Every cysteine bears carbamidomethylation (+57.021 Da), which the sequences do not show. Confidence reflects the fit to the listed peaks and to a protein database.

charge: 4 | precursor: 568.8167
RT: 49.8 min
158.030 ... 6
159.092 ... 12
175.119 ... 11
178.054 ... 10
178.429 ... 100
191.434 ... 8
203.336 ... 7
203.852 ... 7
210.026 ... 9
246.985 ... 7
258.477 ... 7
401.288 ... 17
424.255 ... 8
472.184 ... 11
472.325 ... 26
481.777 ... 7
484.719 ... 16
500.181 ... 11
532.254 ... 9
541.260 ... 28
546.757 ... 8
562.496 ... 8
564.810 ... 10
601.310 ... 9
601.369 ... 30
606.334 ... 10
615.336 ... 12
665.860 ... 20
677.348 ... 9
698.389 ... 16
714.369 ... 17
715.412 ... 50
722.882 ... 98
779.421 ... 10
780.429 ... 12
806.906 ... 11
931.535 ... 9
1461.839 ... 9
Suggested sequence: RYIEKIQPSGGTNINEALLR
Estimated confidence: very likely
PTMs: none
Calculated mass: 2271.2335 Da
Mass error: +1.8 ppm
Explained intensity: 49%
Bond coverage: 9 of 19
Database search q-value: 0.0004
Taxon: Homo sapiens
Precursor neutral mass: 2271.238 Da
Stretches of unproven order: R1-Q7, P8-G11
Explained peaks:
722.882  b13++
715.412  y6+
601.369  y5+
472.325  y4+
665.860  b12++
714.369  b13-NH3++
401.288  y3+
698.389  y6-NH3+
615.336  b11++
175.119  y1+
606.334  b11-H2O++
779.421  b14++
931.535  b7+

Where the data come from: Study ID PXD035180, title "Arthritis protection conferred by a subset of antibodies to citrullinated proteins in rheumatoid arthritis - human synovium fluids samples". Sample: Homo sapiens. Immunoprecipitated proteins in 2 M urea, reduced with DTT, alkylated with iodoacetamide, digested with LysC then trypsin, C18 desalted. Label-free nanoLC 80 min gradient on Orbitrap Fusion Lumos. Experimental condition: material: synovial fluid, immunoprecipitated; clinical group: rheumatoid arthritis. The digestion used trypsin. Precursors were fragmented using HCD; instrument: Orbitrap Fusion Lumos.